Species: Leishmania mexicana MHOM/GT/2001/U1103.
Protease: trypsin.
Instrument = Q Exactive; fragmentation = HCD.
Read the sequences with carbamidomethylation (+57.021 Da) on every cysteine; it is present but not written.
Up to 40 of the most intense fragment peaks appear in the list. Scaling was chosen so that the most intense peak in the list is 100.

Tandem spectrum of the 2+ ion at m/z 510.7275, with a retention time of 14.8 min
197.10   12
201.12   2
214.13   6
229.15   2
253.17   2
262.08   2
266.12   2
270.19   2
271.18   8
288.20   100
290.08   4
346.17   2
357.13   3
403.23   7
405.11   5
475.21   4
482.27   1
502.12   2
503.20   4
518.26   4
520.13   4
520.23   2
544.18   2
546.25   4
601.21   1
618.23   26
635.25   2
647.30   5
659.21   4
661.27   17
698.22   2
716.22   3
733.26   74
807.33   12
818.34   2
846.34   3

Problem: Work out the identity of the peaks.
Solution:
y2	288.20
y3	403.23
y4	518.26
y5	647.30
y6	807.33
b2	214.13
b4	503.20
b5	618.23
b6	733.26
b7	846.34
y2-H2O	270.19
y2-NH3	271.18
b2-NH3	197.10
b3-NH3	357.13
a3	346.17
a4	475.21
a7	818.34
int(CE-CO)	262.08
int(CE)	290.08
int(CED)	405.11
int(CEDD)	520.13

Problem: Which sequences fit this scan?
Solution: GRCEDDLR - 90%

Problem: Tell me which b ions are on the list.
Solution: b2, b4, b5, b6 and b7.

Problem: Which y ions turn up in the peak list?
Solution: y2, y3, y4, y5 and y6.

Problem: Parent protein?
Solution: Paraflagellar rod protein 2C (LMXM_16_1430, E9AQV6), residues 360 to 367.

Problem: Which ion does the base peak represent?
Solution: m/z 288.20 is identified as y2, representing the last 2 residues (LR), charge 1+.